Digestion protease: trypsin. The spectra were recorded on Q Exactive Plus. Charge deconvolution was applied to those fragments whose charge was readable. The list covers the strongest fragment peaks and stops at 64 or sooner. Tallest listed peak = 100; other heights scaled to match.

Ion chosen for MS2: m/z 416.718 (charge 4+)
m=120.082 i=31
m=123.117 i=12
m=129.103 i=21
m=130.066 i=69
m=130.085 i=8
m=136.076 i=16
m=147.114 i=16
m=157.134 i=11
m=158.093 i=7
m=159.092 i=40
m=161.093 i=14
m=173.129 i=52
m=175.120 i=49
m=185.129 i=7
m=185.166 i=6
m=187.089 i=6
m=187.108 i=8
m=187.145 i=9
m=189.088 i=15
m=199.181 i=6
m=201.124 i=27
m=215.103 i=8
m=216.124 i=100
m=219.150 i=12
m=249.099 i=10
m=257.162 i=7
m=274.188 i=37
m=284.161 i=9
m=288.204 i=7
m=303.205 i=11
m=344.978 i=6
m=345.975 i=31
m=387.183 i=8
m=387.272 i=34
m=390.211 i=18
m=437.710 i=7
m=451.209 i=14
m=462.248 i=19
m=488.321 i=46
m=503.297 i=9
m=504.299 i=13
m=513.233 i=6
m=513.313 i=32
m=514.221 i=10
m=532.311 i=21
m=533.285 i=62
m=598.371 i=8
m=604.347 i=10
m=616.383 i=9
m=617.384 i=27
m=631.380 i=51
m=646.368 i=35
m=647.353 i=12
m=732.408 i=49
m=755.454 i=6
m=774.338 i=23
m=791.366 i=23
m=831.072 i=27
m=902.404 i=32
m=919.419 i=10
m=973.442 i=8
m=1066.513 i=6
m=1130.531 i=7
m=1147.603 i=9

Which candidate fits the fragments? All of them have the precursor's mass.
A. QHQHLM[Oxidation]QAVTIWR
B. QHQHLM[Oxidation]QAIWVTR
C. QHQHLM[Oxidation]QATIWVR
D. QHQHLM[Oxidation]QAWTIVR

Answer: D
How many b and y ions does each candidate match? 3 for A, 3 for B, 4 for C and 6 for D.

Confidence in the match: very high, 99%
Peak identities: y1 175.120 | y2 274.188 | y3 387.272 | y4 488.321 | b6 791.366 | b7 919.419 | y1-NH3 158.093 | y2-NH3 257.162 | b2-NH3 249.099 | b4-H2O 513.233 | b4-NH3 514.221 | b6-NH3 774.338 | b6-H2O^2 387.183 | b7-NH3 902.404 | b7-H2O^2 451.209 | b8-NH3 973.442 | imm(W) 159.092